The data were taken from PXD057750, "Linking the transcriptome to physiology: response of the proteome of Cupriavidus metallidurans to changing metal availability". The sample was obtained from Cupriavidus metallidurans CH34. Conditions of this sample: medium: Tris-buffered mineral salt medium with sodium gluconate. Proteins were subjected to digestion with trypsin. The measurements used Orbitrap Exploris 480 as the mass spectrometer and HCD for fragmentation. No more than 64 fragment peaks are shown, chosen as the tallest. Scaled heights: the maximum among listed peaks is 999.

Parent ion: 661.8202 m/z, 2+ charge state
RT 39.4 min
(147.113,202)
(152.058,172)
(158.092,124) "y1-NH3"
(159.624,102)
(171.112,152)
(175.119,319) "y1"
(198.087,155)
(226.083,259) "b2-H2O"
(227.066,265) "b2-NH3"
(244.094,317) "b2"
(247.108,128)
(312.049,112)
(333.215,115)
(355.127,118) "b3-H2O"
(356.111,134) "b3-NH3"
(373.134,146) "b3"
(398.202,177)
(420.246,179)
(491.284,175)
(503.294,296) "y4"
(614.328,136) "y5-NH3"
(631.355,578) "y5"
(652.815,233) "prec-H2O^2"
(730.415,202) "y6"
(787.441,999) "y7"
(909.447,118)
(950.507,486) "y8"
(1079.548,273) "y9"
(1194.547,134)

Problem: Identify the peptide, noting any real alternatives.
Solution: QDEYGVQSQLR
Posterior probability: 99%

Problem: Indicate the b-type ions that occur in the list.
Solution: b2 and b3.

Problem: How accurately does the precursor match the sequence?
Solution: By calculation the m/z is 661.8204, which means an error of -0.3 ppm.

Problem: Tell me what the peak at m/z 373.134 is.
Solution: Identity of m/z 373.134: b3 - the first 3 residues (QDE), charge 1+.

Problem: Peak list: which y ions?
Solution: y1, y4, y5, y6, y7, y8 and y9.